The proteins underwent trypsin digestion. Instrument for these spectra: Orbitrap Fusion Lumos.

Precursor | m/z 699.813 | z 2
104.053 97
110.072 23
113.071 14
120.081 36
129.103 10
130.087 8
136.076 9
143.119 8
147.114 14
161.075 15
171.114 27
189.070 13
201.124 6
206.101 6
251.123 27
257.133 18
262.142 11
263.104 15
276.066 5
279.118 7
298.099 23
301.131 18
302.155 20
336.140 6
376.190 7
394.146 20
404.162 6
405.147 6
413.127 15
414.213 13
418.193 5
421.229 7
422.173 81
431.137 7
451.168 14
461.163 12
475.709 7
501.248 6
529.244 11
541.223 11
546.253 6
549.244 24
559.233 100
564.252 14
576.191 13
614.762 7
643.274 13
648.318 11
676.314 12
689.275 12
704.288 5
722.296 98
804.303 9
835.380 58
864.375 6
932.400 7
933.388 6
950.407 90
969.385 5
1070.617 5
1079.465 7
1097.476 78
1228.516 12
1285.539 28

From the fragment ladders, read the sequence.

Precursor: m/z 699.813; charge: 2+; neutral mass: 1397.611 Da.

y-ion ladder, read starting at the C-terminus, from H2O plus a proton (19.018):
y1 147.114: +128.096 = K
y2 262.142: +115.028 = D
y3 422.173: +160.031 = C(+57.02)
y4 559.233: +137.060 = H
y5 722.296: +163.063 = Y
y6 835.380: +113.084 = L/I
y7 950.407: +115.027 = D
y8 1097.476: +147.069 = F
y9 1228.516: +131.040 = M
y10 1285.539: +57.023 = G
Final y -> MH+: 113.08 = L/I

b fragments, read from the N-terminus, starting with one proton (1.007):
b2 171.114: +170.107 = a mass that would fit A + V, or G + L/I
b3 302.155: +131.041 = M
b5 564.252: +262.097 = a mass that would fit D + F, or M + M

With a calculated mass of 1397.611 Da, LGMFDIYHC[+57.0215]DK is the matched peptide. These steps cannot tell L from I.

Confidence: 0.99
Identified fragments: 104.05 [imm(M)], 110.07 [imm(H)], 120.08 [imm(F)], 129.10 [y1-H2O], 130.09 [y1-NH3], 136.08 [imm(Y)], 143.12 [a2], 147.11 [y1], 161.08 [int. GM-CO], 171.11 [b2], 189.07 [int. GM], 251.12 [int. MF-CO], 262.14 [y2], 263.10 [int. FD], 276.07 [int. C[+57.0215]D], 279.12 [int. MF], 298.10 [int. HC[+57.0215]], 301.13 [int. YH], 302.16 [b3], 336.14 [int. GMF], 376.19 [int. FDI], 394.15 [int. MFD], 404.16 [y3-H2O], 405.15 [y3-NH3], 413.13 [int. HC[+57.0215]D], 414.21 [int. IYH], 418.19 [y6++], 422.17 [y3], 451.17 [int. GMFD], 461.16 [int. YHC[+57.0215]], 475.71 [y7++], 529.24 [int. DIYH], 541.22 [y4-H2O], 549.24 [y8++], 559.23 [y4], 564.25 [b5], 576.19 [int. YHC[+57.0215]D], 614.76 [y9++], 643.27 [y10++], 704.29 [y5-H2O], 722.30 [y5], 835.38 [y6], 932.40 [y7-H2O], 933.39 [y7-NH3], 950.41 [y7], 1079.47 [y8-H2O], 1097.48 [y8], 1228.52 [y9], 1285.54 [y10]